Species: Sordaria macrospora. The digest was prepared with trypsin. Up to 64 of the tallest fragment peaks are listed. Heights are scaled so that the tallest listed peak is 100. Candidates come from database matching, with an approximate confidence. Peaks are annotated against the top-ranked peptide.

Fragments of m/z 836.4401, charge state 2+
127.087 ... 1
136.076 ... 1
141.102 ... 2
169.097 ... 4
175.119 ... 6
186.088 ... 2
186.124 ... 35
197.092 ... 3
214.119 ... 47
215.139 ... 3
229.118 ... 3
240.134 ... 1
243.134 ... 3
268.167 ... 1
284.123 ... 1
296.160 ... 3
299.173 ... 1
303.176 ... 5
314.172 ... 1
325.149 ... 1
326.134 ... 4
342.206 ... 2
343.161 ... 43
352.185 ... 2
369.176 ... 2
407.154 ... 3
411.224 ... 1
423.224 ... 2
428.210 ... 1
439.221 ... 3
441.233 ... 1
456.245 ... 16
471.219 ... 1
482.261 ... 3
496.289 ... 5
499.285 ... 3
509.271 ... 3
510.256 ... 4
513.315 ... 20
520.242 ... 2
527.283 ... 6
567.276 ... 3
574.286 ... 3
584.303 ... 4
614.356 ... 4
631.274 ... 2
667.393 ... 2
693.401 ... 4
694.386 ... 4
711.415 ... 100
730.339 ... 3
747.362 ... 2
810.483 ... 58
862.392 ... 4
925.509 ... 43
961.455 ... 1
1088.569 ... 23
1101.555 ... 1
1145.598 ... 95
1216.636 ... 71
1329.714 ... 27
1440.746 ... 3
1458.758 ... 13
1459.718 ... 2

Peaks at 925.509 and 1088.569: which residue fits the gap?
The match is tyrosine (Y): gap 163.060, residue mass 163.063.

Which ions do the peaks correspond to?
y1 175.119, y2 303.176, y4 513.315, y5 614.356, y6 711.415, y7 810.483, y8 925.509, y9 1088.569, y10 1145.598, y11 1216.636, y12 1329.714, y13 1458.758, b2 214.119, b3 343.161, b4 456.245, b5 527.283, b6 584.303, b7 747.362, b8 862.392, b9 961.455, y4-NH3 496.289, y6-H2O 693.401, y6-NH3 694.386, y13-H2O 1440.746, b2-NH3 197.092, b3-H2O 325.149, b3-NH3 326.134, b4-NH3 439.221, b5-H2O 509.271, b5-NH3 510.256, b6-NH3 567.276, b7-NH3 730.339, a2 186.124, a5 499.285, int(EL-CO) 215.139, int(VE) 229.118, int(EL) 243.134, int(PTP) 296.160, int(ELA) 314.172, int(AGYD) 407.154, Y immonium 136.076

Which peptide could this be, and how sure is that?
NVELAGYDVPTPIQR
Confidence: secure

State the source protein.
RNA helicase (SMACR_05246, A0A8S8ZUH8), residues 163 to 177.

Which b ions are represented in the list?
b2, b3, b4, b5, b6, b7, b8 and b9.